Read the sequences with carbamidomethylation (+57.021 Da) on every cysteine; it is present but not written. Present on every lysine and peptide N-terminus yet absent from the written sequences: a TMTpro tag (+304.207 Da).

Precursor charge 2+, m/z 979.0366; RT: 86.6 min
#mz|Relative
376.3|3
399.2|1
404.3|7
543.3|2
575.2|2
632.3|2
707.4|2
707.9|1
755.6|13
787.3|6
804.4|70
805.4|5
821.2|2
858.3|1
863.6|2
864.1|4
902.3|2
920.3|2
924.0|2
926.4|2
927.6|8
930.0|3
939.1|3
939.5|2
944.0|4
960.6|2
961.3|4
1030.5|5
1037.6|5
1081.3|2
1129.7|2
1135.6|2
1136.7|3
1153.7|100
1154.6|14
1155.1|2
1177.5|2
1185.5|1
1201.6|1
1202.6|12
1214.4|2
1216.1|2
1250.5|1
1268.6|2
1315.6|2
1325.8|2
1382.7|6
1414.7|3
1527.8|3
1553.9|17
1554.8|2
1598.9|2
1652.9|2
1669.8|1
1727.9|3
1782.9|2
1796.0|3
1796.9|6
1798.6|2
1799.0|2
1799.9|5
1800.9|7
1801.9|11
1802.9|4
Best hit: VGNGGDPEGDIVLAALR (0.99)
Mods: only the fixed ones; Precursor mass error: -0.7 ppm; Share of listed intensity explained: 73%; Protein's organism: Streptomyces formicae; Observed mass: 1956.059 Da; Stretches of unproven order: G2-N3, G5-D6, P7-E8, G9-D10, I11-V12
Annotated peaks:
- a1, 376.3
- b1, 404.3
- y5, 543.3
- b3, 575.2
- b4, 632.3
- y7, 755.6
- b6-NH3, 787.3
- b6, 804.4
- b6 M+1, 805.4
- y9, 927.6
- b8, 1030.5
- y11-H2O, 1135.6
- y11-NH3, 1136.7
- y11, 1153.7
- y11 M+1, 1154.6
- b10, 1202.6
- y14, 1382.7
- b12, 1414.7
- b13, 1527.8
- y16, 1553.9
- y16 M+1, 1554.8
- b14, 1598.9
- b15-NH3, 1652.9
- b15, 1669.8
- b16, 1782.9

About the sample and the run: This sample is of Streptomyces formicae origin. Sample conditions: material: whole-cell biomass; medium: SFM agar; time: 5 days growth. Protease used: trypsin. Peptides were fragmented with CID and the spectra were recorded on Orbitrap Eclipse. Fragment tolerance: 0.5 m/z.